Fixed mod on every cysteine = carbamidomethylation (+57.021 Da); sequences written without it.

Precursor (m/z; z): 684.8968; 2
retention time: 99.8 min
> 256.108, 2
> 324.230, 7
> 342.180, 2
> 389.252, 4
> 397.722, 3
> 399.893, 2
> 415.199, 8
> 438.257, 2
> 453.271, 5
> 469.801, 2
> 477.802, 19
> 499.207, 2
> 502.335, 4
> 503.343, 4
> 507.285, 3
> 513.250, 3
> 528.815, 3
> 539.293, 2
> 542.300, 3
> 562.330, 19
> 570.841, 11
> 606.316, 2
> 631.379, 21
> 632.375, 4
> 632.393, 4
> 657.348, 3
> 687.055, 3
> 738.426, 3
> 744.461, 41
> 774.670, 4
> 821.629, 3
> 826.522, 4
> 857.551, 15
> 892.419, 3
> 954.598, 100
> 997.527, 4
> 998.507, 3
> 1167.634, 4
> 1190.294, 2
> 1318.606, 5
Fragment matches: 389.252 (y3) | 502.335 (y4) | 631.379 (y5) | 744.461 (y6) | 857.551 (y7) | 954.598 (y8) | 477.802 (y8^2+) | 570.841 (y9^2+) | 415.199 (b3) | 738.426 (b6) | 562.330 (y9-NH3^2+) | 324.230 (int(PII)) | 453.271 (int(PIIE))
Peptide matches:
- DLWPIIELITR (confident)
PTMs: none | Molecular formula: C65H105N15O17 | Matched intensity: 76% | Bonds covered: 7 of 10 | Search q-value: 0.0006 | Residues the ladder does not order: D1-L2, I9-R11

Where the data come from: Taxonomy: Adineta vaga. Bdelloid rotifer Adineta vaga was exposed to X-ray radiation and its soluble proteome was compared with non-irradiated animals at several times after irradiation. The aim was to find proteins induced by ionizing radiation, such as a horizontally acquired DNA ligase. Experimental condition: material: whole animal soluble protein extract. The peptides come from proteins digested with trypsin. For these measurements the instrument was timsTOF Pro.